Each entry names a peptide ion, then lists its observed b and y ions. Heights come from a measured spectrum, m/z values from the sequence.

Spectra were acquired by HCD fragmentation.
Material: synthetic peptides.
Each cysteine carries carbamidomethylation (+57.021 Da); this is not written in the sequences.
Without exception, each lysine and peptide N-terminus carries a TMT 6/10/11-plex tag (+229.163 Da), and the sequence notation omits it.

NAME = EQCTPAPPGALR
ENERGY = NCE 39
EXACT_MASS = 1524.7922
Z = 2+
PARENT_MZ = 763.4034
m/z,intensidad,asignación
175.119,100,y1
288.203,10,y2
359.213,86,b1
416.262,6,y4
487.271,68,b2
513.314,23,y5
610.367,50,y6
647.302,47,b3
681.404,7,y7
748.350,58,b4
778.457,51,y8
845.402,8,b5
879.505,10,y9
916.440,32,b6
1039.535,8,y10
1167.594,9,y11

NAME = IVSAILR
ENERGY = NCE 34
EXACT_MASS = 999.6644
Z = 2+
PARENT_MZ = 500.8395
m/z,intensidad,asignación
175.119,100,y1
288.203,4,y2
343.254,24,b1
401.287,1,y3
442.323,9,b2
472.324,3,y4
529.355,7,b3
559.356,7,y5
600.392,29,b4
658.425,16,y6
713.476,32,b5
826.560,11,b6

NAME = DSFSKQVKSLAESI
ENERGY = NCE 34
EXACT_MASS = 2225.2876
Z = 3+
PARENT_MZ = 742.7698
m/z,intensidad,asignación
132.102,15,y1
219.134,35,y2
345.197,100,b1
432.229,31,b2
512.297,35,b5^2+
576.327,69,b6^2+
579.298,19,b3
625.861,50,b7^2+
666.330,15,b4
780.990,15,y10^2+
804.490,35,b8^2+
824.506,23,y11^2+
848.006,35,b9^2+
898.040,19,y12^2+
904.548,19,b10^2+
940.066,35,b11^2+
941.556,58,y13^2+
976.588,38,y7
1004.588,19,b12^2+
1075.656,19,y8
1203.715,12,y9